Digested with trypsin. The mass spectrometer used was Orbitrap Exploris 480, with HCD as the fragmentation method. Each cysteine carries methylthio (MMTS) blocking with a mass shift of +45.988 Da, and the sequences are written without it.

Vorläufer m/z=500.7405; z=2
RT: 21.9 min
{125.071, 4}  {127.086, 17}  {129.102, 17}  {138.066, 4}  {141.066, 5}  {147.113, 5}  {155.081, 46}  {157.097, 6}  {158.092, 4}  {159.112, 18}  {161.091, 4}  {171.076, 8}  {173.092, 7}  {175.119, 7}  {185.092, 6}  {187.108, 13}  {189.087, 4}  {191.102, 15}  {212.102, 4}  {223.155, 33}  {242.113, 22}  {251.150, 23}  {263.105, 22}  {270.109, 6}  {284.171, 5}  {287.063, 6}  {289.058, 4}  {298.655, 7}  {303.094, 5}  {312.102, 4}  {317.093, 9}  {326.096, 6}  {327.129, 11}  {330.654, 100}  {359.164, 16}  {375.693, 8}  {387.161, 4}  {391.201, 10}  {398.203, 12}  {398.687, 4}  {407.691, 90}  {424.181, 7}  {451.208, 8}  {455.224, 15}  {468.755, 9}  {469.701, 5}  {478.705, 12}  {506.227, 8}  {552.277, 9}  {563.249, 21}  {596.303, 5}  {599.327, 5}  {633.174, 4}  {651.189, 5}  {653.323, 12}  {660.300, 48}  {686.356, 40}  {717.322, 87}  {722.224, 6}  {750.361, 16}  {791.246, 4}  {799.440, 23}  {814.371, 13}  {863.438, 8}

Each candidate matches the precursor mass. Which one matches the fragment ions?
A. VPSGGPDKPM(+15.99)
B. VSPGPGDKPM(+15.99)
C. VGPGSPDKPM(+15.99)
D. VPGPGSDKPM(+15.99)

B, which is VSPGPGDKPM(+15.99).

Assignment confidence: very high, 98%
Marked peaks:
- 127.086: internal-PG-CO
- 155.081: internal-PG
- 157.097: internal-SP-CO
- 159.112: a2
- 185.092: internal-SP
- 187.108: b2
- 212.102: internal-GPG
- 242.113: internal-SPG
- 263.105: y2
- 270.109: internal-PGD
- 298.655: y6-CH4SO(2+)
- 327.129: internal-GPGD
- 330.654: y6(2+)
- 359.164: y7(2+)
- 375.693: y8-CH4SO(2+)
- 391.201: y3
- 398.203: internal-PGDK
- 398.687: y8-H2O(2+)
- 407.691: y8(2+)
- 424.181: internal-PGPGD
- 451.208: y9(2+)
- 506.227: y4
- 552.277: internal-PGPGDK
- 563.249: y5
- 596.303: y6-CH4SO
- 653.323: y7-CH4SO
- 660.300: y6
- 717.322: y7
- 814.371: y8